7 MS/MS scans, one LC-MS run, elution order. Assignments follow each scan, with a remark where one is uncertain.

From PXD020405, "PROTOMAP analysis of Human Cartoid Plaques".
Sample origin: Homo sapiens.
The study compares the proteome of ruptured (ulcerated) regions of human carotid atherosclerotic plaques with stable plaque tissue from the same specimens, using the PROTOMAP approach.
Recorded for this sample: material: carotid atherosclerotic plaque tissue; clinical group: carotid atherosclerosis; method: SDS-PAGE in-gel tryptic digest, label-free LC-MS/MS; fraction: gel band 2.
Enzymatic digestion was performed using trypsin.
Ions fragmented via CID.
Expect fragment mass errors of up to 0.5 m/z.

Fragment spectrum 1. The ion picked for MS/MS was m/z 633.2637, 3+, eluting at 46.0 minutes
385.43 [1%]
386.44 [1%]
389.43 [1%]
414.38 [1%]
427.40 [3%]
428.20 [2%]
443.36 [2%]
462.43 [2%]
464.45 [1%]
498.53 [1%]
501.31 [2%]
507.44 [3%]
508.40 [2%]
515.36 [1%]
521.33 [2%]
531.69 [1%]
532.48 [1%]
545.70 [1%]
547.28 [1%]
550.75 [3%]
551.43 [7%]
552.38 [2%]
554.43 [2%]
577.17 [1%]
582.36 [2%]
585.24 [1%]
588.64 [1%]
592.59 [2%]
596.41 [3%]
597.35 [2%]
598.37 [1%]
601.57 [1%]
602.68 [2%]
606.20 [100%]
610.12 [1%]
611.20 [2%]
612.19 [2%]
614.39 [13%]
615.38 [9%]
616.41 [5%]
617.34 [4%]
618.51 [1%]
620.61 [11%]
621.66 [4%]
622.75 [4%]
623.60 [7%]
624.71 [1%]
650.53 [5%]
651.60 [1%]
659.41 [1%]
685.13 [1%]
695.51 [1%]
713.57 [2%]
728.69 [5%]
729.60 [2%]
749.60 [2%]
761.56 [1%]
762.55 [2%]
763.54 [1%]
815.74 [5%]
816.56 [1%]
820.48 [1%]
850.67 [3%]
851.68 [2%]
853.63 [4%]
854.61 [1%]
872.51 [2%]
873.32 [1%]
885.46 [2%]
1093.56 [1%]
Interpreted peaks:
  427.40 y7²⁺
  507.44 y8²⁺
  614.39 y15³⁺
  620.61 y10²⁺
Possible sequences:
1) GPNC[Propionamide]SEPEC[Carbamidomethyl]PGNC[Carbamidomethyl]HLR - 40%

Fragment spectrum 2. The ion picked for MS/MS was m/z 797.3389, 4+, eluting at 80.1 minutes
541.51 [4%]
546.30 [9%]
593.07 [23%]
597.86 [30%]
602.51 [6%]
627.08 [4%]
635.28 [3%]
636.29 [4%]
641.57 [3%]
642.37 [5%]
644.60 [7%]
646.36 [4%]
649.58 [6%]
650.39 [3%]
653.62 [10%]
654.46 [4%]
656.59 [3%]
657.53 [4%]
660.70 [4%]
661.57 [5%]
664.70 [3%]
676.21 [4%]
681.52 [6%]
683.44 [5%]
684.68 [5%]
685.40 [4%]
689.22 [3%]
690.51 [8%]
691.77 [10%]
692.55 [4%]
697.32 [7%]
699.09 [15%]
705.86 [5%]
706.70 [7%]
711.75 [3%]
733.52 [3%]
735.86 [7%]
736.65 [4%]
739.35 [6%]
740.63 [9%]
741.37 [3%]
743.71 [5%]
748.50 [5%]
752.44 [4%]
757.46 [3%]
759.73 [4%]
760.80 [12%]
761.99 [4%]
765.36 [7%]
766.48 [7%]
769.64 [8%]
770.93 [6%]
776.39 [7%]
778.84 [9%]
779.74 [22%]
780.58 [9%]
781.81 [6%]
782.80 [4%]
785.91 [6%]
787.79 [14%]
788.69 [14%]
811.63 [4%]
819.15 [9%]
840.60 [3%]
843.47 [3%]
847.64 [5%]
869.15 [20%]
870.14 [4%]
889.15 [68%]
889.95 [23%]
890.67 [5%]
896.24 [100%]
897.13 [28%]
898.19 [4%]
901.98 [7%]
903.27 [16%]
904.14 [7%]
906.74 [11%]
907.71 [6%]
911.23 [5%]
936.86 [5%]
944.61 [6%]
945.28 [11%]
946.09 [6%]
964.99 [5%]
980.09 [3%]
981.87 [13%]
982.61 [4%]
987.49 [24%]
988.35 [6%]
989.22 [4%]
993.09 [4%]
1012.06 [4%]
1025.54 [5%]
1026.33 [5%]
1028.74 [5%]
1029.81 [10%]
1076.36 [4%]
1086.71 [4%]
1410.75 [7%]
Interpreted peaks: no ion series assigned
Possible sequences: unidentified

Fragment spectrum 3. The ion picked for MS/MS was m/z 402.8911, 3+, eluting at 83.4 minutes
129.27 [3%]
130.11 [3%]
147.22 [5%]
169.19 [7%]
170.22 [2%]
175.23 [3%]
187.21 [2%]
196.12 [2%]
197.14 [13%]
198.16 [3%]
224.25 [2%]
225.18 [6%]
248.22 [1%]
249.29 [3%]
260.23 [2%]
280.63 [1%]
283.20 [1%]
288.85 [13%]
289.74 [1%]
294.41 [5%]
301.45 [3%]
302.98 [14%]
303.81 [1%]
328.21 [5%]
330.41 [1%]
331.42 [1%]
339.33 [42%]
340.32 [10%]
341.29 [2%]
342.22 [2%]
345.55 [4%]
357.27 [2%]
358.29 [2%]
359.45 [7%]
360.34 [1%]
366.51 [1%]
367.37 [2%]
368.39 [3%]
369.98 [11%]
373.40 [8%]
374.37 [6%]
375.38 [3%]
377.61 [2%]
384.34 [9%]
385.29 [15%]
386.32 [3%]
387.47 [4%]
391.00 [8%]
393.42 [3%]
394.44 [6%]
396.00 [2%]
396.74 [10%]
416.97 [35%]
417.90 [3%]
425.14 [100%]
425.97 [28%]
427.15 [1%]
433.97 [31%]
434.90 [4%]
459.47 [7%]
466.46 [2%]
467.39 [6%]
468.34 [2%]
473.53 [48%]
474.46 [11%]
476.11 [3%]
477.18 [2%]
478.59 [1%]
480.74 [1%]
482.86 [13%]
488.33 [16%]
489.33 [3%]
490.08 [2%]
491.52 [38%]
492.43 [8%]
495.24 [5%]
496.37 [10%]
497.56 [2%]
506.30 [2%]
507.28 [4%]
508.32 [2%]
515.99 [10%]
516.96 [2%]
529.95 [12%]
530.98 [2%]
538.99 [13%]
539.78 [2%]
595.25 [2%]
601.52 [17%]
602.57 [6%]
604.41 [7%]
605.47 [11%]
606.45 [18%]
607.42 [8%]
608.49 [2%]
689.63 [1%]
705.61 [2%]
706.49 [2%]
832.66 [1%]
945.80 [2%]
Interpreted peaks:
  130.11 y1-NH3
  260.23 y2
  339.33 y3-H2O
  416.97 b7-H2O²⁺
  425.14 b3
  473.53 y8²⁺
Possible sequences:
1) C[Propionamide]SYVPTKPIK - 90%
PTMs: propionamide on C1
Precursor mass error: +3.0 ppm
Backbone bonds with an ion: 3 of 9
Protein's organism: Homo sapiens

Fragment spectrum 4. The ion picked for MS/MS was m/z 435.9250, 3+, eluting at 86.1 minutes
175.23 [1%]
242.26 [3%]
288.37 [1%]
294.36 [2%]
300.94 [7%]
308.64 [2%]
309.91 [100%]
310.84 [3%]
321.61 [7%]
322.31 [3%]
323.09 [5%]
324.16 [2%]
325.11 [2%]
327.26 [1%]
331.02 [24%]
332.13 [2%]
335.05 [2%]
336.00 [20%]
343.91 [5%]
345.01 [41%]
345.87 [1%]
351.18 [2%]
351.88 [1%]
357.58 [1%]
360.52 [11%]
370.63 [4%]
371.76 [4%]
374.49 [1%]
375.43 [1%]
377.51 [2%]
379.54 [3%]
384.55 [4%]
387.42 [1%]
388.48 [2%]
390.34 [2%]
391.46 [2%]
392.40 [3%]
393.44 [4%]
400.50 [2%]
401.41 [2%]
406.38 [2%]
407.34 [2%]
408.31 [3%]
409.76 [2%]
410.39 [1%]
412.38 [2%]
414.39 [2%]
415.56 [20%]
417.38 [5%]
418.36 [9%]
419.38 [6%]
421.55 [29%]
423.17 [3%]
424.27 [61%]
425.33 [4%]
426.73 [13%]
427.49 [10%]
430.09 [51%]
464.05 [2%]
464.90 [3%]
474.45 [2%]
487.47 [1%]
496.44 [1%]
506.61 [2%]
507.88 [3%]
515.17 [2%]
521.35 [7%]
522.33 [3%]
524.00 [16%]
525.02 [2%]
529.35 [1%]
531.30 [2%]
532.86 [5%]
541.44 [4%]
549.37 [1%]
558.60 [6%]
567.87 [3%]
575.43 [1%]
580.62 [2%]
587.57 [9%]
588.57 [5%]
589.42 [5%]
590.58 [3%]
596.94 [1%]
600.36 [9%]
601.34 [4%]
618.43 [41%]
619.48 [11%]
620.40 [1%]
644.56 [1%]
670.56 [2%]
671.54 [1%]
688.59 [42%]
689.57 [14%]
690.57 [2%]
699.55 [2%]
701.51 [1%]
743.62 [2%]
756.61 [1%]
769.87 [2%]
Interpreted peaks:
  242.26 b2
  294.36 b5²⁺
  309.91 y5²⁺
  336.00 b6-H2O²⁺
  345.01 b6²⁺
  360.52 y6²⁺
  393.44 b7²⁺
  417.38 y3-NH3
  430.09 precursor-H2O³⁺
  521.35 y4
  522.33 y4 13C
  524.00 y9-H2O²⁺
  587.57 b5
  618.43 y5
  619.48 y5 13C
  670.56 b6-H2O
  671.54 b6-H2O 13C
  688.59 b6
  689.57 b6 13C
Possible sequences:
1) IKVVFTPSIC[Propionamide]K - 85%
PTMs: propionamide on C10
Precursor mass error: +0.4 ppm
Backbone bonds with an ion: 4 of 10
Protein's organism: Homo sapiens

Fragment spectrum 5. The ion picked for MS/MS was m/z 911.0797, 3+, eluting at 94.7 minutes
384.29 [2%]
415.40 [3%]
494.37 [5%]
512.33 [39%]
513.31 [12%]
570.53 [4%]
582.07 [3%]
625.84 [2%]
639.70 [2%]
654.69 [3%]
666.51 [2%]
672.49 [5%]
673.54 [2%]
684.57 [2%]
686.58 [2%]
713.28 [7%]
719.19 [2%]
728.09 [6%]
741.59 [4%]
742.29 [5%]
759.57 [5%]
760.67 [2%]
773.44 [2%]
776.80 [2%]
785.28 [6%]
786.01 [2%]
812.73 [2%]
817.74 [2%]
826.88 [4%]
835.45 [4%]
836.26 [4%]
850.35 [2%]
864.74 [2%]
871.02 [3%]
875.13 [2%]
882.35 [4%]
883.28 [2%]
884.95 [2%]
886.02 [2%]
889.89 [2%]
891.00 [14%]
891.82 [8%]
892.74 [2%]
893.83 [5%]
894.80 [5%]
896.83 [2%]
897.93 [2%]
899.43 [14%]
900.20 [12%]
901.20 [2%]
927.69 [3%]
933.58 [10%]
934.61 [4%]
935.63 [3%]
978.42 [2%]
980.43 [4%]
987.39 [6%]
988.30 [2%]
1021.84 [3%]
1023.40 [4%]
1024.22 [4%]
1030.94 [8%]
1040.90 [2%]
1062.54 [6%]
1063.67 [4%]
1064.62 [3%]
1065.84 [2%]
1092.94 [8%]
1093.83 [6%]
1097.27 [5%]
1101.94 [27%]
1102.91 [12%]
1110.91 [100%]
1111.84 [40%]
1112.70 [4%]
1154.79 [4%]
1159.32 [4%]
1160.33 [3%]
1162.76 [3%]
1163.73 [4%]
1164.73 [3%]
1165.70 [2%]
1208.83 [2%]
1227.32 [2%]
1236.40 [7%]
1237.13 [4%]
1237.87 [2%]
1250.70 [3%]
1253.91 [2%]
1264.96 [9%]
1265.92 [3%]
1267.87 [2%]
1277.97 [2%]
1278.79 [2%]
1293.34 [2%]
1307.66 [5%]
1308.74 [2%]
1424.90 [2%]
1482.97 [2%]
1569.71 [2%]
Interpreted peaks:
  415.40 y5
  494.37 y6-H2O
  512.33 y6
  513.31 y6 13C
  672.49 y7
  673.54 y7 13C
  728.09 y14²⁺
  891.00 b17-H2O²⁺
  899.43 b9-NH3 or y17-H2O²⁺
  933.58 y9
  934.61 y9 13C
  1062.54 y10
  1101.94 b20-H2O²⁺ or b20-NH3²⁺
  1110.91 b20²⁺
  1159.32 b21²⁺
  1162.76 b11
  1264.96 b24²⁺
  1307.66 y13
  1308.74 y13 13C
  1424.90 b13
  1569.71 y15
Possible sequences:
1) GRVPAGQSYFVDFGSTEC[Propionamide]SC[Carbamidomethyl]PPGGGK - 75%

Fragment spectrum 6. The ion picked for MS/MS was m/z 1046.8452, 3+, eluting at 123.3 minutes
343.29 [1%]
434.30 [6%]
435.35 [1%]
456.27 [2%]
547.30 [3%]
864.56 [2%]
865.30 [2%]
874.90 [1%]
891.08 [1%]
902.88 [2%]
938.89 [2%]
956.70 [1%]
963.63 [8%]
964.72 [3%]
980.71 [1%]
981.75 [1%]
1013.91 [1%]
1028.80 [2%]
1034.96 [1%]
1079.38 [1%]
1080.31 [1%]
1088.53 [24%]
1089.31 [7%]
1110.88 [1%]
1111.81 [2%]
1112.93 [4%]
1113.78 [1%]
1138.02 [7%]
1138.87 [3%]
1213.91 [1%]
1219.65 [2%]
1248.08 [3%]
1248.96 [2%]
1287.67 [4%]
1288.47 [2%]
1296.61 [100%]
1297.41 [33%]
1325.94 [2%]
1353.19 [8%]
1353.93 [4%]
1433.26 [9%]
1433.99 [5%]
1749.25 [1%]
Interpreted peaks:
  434.30 b3
  435.35 b3 13C
  547.30 b4
  864.56 b7
  963.63 b8
  964.72 b8 13C
  1088.53 y19²⁺
  1112.93 y10
  1113.78 y10 13C
  1219.65 y21²⁺
  1248.08 y22²⁺
  1296.61 y23²⁺
  1353.19 y24²⁺
  1433.26 y25²⁺
Possible sequences:
1) C[Carbamidomethyl]LC[Carbamidomethyl]LPGYVPSDKPN[Deamidated]YC[Carbamidomethyl]TPLNTALNLEK - 75%

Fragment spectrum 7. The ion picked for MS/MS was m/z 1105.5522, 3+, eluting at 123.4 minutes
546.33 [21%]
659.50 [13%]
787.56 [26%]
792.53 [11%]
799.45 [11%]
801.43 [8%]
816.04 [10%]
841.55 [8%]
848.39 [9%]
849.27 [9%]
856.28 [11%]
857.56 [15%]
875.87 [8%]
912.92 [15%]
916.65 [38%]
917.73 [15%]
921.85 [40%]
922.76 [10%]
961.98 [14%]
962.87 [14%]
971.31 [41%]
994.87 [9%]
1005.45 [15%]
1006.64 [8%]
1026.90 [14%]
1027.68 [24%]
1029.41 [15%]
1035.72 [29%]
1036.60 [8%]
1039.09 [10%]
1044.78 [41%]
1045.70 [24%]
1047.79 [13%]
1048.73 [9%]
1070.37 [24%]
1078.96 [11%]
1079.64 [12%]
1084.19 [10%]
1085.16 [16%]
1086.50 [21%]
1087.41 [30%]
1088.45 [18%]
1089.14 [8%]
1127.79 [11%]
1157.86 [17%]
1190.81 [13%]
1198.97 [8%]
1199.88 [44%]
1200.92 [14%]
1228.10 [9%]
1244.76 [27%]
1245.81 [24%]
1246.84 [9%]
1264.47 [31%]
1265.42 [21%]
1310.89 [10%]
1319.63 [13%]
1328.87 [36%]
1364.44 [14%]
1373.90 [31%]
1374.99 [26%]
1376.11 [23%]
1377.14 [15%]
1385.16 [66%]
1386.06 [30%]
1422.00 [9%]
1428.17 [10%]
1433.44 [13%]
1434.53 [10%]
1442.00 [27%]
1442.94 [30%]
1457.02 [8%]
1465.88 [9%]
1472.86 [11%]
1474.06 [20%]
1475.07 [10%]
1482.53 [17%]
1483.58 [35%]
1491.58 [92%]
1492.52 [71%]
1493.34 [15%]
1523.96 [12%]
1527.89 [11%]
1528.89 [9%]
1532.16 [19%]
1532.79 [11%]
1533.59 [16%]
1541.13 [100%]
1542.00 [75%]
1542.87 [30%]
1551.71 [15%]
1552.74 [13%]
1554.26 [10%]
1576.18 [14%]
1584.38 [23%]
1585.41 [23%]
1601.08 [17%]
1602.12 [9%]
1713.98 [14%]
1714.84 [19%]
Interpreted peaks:
  546.33 y5
  659.50 y6 or b7
  787.56 y7
  801.43 y14²⁺
  841.55 y15-H2O²⁺
  916.65 y8
  917.73 y8 13C
  921.85 b18²⁺
  1044.78 y9
  1045.70 y9 13C
  1079.64 b21²⁺
  1157.86 y10
  1198.97 y22²⁺
  1244.76 y11
  1245.81 y11 13C
  1264.47 b24²⁺
  1328.87 y24²⁺ or b25²⁺
  1364.44 y25²⁺
  1373.90 y12
  1374.99 y12 13C
  1385.16 b26²⁺
  1433.44 b27-H2O²⁺
  1472.86 y13
  1491.58 b28²⁺
  1541.13 b29²⁺
  1714.84 b17
Possible sequences:
1) LVSSSNAMEN[Deamidated]ASHQASVQVESLQEQLNVVSK - 55%
2) LVSSSNAMENASHQASVQ[Deamidated]VESLQEQLNVVSK - 15%
3) LVSSSNAMENASHQ[Deamidated]ASVQVESLQEQLNVVSK - 5%
4) LVSSSN[Deamidated]AMENASHQASVQVESLQEQLNVVSK - 5%
The doubt is over which residue is modified.
Protein's organism: Homo sapiens